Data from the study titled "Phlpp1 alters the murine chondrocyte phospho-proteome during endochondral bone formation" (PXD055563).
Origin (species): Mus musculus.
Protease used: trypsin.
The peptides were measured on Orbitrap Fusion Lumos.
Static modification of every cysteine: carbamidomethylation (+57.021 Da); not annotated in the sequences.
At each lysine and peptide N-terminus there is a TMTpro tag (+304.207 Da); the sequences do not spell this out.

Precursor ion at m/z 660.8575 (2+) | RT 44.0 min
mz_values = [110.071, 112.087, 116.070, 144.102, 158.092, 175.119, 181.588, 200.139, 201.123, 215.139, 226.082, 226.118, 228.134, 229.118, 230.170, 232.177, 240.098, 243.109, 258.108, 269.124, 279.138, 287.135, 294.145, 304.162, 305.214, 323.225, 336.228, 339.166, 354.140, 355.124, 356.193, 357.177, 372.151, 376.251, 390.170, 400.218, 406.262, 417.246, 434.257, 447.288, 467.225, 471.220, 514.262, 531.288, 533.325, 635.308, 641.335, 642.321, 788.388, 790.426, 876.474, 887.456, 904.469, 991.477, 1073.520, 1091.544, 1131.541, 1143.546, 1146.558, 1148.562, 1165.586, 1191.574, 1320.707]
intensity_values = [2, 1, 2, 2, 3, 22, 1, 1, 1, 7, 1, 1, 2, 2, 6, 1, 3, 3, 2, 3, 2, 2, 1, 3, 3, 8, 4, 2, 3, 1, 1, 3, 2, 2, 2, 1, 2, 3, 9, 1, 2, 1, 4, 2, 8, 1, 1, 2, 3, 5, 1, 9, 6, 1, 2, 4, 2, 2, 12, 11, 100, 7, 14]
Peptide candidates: {"EVEQNLER": 0.99}
Mods: only the fixed ones
Elemental formula: C49[13C]7H94N14[15N]2O20
Precursor mass error: -0.1 ppm
Share of listed intensity explained: 37%
Backbone bonds with an ion: 6 of 7
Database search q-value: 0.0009
Protein match: Microtubule-actin cross-linking factor 1, isoforms 1/2/3/4 (Macf1, Q9QXZ0)
Measured neutral mass: 1319.700 Da
Annotated peaks: 175.119 (y1) | 1320.707 (p) | 434.257 (b1) | 887.456 (y7) | 533.325 (b2) | 904.469 (b5) | 790.426 (b4) | 514.262 (y4-NH3) | 417.246 (y3) | 357.177 (int. VEQ) | 158.092 (y1-NH3) | 305.214 (whole tag) | 788.388 (y6) | 354.140 (int. EQN-H2O) | 304.162 (y2) | 531.288 (y4) | 642.321 (y5-NH3) | 287.135 (y2-NH3) | 339.166 (int. VEQ-H2O) | 406.262 (a1) | 372.151 (int. EQN) | 641.335 (y5-H2O) | 356.193 (int. QNL) | 112.087 (imm. R-NH3) | 876.474 (a5) | 400.218 (y3-NH3) | 471.220 (int. VEQN)